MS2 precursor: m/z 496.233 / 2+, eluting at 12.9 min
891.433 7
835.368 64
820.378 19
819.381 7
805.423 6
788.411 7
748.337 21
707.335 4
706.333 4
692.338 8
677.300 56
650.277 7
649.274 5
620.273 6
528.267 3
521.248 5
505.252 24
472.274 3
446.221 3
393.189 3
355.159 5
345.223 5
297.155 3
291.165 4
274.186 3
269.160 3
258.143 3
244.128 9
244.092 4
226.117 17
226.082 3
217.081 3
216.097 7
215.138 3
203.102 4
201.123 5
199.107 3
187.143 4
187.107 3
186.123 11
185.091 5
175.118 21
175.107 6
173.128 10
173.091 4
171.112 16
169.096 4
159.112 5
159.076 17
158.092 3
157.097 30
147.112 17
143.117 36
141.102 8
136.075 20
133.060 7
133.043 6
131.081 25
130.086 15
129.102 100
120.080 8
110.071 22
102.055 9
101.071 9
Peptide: GVSAGDC(+57.02)AVR
Confidence in the match: firm
Chemical formula: C38H66N14O15S
Calculated mass: 990.4553 Da
Intensity explained: 64%
Source protein: Betaine--homocysteine S-methyltransferase 1-like (LOC116294619, A0A6P8HSE7)
Neutral mass: 990.451 Da
Peptide ends: one end was not made by the enzyme
Stretches of unproven order: G1-V2
Assigned peaks:
129.102,a2
131.081,internal SA-CO
133.043,imm(C(cam))
143.117,internal AV-CO
157.097,b2
158.092,y1-NH3
159.076,internal SA
159.112,internal VS-CO
169.096,internal VS-H2O
171.112,internal AV
175.118,y1
187.107,internal VS
216.097,internal SAG
226.117,b3-H2O
244.092,internal AGD
244.128,b3
258.143,internal VSA
274.186,y2
297.155,b4-H2O
345.223,y3
505.252,y4
620.273,y5
677.300,y6
748.337,y7
835.368,y8

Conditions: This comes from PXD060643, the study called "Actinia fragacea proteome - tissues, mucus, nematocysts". The biological material was derived from Actinia fragacea. Experimental condition: extract: SDT buffer protein extract, trypsin digest. The proteins were cleaved with trypsin. Spectra were recorded on Q Exactive HF using HCD fragmentation.